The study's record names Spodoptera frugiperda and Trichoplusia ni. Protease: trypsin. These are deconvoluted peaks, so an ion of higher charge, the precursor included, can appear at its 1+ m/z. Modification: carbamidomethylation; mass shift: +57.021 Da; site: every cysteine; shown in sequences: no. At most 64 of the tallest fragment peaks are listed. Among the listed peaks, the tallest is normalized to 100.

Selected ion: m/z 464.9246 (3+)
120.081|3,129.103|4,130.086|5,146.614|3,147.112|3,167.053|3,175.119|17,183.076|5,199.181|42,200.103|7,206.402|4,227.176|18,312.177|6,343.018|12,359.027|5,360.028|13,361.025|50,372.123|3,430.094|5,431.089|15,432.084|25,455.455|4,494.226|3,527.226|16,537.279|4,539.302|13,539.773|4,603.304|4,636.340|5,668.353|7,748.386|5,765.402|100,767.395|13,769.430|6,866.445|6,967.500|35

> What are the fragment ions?
y6 = 765.402; a2 = 199.181; y8 = 967.500; b2 = 227.176; y1 = 175.119; y4 = 539.302; int AQ = 200.103; y5 = 668.353; y7 = 866.445; y2 = 312.177; y6-NH3 = 748.386; y9-NH3++ = 539.773

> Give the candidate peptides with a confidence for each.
{"LLAQTTPENLHR": 0.99}